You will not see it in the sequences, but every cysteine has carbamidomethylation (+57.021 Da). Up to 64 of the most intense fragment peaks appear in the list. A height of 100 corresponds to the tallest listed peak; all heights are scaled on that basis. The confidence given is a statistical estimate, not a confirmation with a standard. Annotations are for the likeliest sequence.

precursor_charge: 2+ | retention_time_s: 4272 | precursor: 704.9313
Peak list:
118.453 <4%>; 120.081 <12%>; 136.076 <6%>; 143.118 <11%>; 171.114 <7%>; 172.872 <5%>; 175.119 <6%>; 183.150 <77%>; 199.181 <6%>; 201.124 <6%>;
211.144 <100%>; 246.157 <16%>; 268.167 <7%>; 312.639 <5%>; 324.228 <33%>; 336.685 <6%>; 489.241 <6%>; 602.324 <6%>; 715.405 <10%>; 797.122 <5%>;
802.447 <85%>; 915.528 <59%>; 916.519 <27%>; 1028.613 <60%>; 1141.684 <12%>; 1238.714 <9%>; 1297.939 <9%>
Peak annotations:
* 175.119 = y1+ +R
* 246.157 = y2+ +A
* 489.241 = y4+ +NE
* 602.324 = y5+ +I
* 715.405 = y6+ +L
* 802.447 = y7+ +S
* 915.528 = y8+ +I
* 1028.613 = y9+ +I
* 1141.684 = y10+ +L
* 171.114 = b2+ +AV
* 268.167 = b3+ +P
* 143.118 = a2+
* 183.150 = internal PL-CO
* 201.124 = internal IS
* 211.144 = internal PL
* 324.228 = internal PLI
Likeliest peptide: AVPLIISLINEAR
Match probability: 99%
Molecular formula: C64H113N17O18
Theoretical neutral mass: 1407.8449 Da
Precursor mass error: +2.2 ppm
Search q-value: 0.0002
Neutral mass: 1407.848 Da
Order not fixed by the main ion series: A1-V2, N10-E11

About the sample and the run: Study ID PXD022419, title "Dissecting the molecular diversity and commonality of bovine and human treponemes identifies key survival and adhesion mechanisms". Sample conditions: organism: Treponema pedis; material: cell pellet. Protease used: trypsin. The instrument used was Q Exactive.